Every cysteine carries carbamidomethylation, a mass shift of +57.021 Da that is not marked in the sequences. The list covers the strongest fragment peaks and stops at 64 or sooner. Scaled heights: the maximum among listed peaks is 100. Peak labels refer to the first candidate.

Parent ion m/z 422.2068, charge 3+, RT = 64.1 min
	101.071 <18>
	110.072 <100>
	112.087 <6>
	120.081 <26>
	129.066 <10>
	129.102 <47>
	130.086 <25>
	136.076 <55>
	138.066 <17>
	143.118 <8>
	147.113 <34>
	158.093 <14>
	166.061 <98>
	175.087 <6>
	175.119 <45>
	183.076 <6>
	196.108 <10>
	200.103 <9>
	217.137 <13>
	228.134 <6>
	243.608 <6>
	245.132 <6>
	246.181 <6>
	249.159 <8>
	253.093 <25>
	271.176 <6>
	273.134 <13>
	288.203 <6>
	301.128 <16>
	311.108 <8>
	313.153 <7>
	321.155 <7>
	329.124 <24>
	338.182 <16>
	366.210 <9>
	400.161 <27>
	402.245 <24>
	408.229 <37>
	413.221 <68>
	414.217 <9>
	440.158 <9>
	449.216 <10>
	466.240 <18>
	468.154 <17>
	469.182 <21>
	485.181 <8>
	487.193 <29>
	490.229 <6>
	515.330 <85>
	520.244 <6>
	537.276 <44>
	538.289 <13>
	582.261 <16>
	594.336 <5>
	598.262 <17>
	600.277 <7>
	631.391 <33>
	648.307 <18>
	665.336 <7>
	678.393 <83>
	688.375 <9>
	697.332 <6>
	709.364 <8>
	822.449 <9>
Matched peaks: 175.119 [y1], 338.182 [y2], 466.240 [y3], 537.276 [y4], 665.336 [y5], 253.093 [b2], 400.161 [b3], 487.193 [b4], 600.277 [b5], 158.093 [y1-NH3], 321.155 [y2-NH3], 449.216 [y3-NH3], 648.307 [y5-NH3], 469.182 [b4-H2O], 582.261 [b5-H2O], 101.071 [imm. Q], 110.072 [imm. H], 112.087 [imm. R-NH3], 120.081 [imm. F], 136.076 [imm. Y]
Sequence: DHFSLQAQYR, confident, 99%
PTMs: none | Theoretical neutral mass: 1263.5996 Da | Matched intensity: 37% | Organism: Mus musculus

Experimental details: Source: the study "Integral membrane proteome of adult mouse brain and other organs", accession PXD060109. Species sampled: Mus musculus. Sample conditions: genotype: wild type; material: intestine; extract: integral membrane fraction (carbonate-extracted); time: adult. For digestion, trypsin was used.